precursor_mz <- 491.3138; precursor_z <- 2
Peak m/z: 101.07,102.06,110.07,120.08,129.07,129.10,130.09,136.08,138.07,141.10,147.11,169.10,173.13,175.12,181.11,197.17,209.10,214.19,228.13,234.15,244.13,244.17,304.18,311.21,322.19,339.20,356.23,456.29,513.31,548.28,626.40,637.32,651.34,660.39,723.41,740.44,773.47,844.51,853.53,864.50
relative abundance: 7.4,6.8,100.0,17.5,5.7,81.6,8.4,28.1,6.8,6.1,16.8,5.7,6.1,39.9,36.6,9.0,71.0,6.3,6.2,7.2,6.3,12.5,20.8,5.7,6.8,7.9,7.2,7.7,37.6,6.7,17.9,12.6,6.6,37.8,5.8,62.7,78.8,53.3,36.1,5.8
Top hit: KLNIGPAIR
Reliability: 0.99
Modified residues: none
Elemental formula: C44H80N14O11
Monoisotopic mass: 980.6131 Da
Explained intensity: 25%
Cleavages seen: 6 of 8
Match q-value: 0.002
Residues the ladder does not order: P6-I8
Fragment assignments: {"175.12": "y1 +R", "456.29": "y4 +PAI", "513.31": "y5 +G", "626.40": "y6 +I", "740.44": "y7 +N", "853.53": "y8 +L", "356.23": "b3 +KLN", "723.41": "y7-NH3", "339.20": "b3-NH3", "214.19": "a2"}
Further peaks fit a co-eluting peptide: HAIPAVAFR [z=2] - b2 209.10, b3 322.19, b7 660.39, y7 773.47, y8 844.51

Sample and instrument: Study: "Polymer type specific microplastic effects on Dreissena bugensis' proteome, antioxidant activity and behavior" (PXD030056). Sampled organism(s): Dreissena rostriformis bugensis. Sample details: material: digestive gland. Digestion protease: trypsin. The experiment used Q Exactive HF-X as its mass spectrometer.